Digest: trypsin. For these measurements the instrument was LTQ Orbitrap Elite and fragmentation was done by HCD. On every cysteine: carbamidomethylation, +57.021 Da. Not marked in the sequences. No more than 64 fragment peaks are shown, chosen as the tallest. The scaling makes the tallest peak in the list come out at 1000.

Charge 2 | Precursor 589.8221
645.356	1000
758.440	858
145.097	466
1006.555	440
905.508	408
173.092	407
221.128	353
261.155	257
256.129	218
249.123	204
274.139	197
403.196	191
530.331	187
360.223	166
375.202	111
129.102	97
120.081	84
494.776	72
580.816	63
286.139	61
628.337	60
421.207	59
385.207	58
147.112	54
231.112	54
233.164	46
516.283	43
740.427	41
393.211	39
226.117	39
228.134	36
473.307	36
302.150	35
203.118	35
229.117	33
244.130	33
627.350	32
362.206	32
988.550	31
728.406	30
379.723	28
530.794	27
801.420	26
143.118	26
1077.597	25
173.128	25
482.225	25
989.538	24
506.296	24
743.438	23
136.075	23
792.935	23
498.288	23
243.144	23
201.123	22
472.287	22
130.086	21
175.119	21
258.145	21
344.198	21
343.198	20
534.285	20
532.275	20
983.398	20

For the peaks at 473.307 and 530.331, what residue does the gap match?
The step is 57.024; glycine (G) has residue mass 57.021 and matches it.

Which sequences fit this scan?
1) TATFIN[Deamidated]GIVNK (prob. 0.99)

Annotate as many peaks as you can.
120.08 -> immonium F | 129.10 -> y1-H2O | 130.09 -> y1-NH3 | 145.10 -> a2 | 147.11 -> y1 | 173.09 -> b2 | 201.12 -> int. IN[Deamidated]-CO | 221.13 -> int. TF-CO | 229.12 -> int. IN[Deamidated] | 231.11 -> int. TF-H2O | 243.14 -> y2-H2O | 244.13 -> y2-NH3 | 249.12 -> int. TF | 256.13 -> b3-H2O | 261.16 -> y2 | 274.14 -> b3 | 286.14 -> int. IN[Deamidated]G | 343.20 -> y3-NH3 | 344.20 -> int. TFI-H2O | 360.22 -> y3 | 362.21 -> int. TFI | 379.72 -> y7++ | 385.21 -> int. N[Deamidated]GIV | 393.21 -> a4 | 403.20 -> b4-H2O | 421.21 -> b4 | 473.31 -> y4 | 494.78 -> y9-H2O++ | 516.28 -> b5-H2O | 530.33 -> y5 | 580.82 -> p-H2O++ | 645.36 -> y6 | 758.44 -> y7 | 801.42 -> b8-H2O | 905.51 -> y8 | 988.55 -> y9-H2O | 1006.56 -> y9 | 1077.60 -> y10

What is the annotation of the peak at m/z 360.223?
m/z 360.223 = y3; the last 3 residues (VNK), charge 1+.